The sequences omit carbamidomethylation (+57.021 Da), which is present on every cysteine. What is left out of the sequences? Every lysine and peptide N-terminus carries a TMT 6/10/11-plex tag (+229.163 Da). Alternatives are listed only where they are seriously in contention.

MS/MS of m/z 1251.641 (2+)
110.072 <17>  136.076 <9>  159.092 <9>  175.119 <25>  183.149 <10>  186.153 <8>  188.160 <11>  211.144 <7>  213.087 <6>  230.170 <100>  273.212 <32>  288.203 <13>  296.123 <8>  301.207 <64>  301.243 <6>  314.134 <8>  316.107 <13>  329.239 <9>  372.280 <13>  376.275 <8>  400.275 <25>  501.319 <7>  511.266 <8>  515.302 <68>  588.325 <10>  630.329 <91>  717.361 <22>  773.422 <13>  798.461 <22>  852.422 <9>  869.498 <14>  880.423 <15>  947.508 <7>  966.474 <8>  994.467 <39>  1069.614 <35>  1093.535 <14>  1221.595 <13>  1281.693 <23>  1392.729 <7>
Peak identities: 136.076 = imm(Y), 159.092 = imm(W), 175.119 = y1+, 183.149 = int. PI-CO, 211.144 = int. PI, 213.087 = int. PD, 230.170 = whole tag, 273.212 = a1+, 288.203 = y2+, 296.123 = int. PDT-H2O, 301.207 = b1+, 314.134 = int. PDT, 372.280 = a2+, 400.275 = b2+, 511.266 = int. PIWN, 515.302 = b3+, 588.325 = y4+, 630.329 = b4+, 717.361 = b5+, 798.461 = y6+, 869.498 = y7+, 880.423 = b6+, 966.474 = a7+, 994.467 = b7+, 1069.614 = y9+, 1093.535 = b8+, 1221.595 = b9+, 1281.693 = y11+, 1392.729 = y12-NH3+
Possible peptides:
1) AVDDSYNVQPDTVAPIWNLR [0.99]
Modified residues: only the fixed ones
Chemical formula: C109[13C]4H173N28[15N]O35
Monoisotopic mass: 2501.2753 Da
Backbone bonds with an ion: 15 of 19
Protein's organism: Mus musculus
Residues whose order the peaks leave open: P10-D11, T12-V13, P15-I16, W17-N18

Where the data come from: The biological source of the sample is Mus musculus. Sample details: strain: C57BL/6 background; material: tibialis anterior muscle; health: mixed: healthy and Duchenne muscular dystrophy models; time: 16 weeks of age; multiplexed genotypes: wild type, mdx, mdx52 (3 mice each); fraction: IEF fraction 07. The peptides come from proteins digested with trypsin. Instrument = Q Exactive; fragmentation = HCD.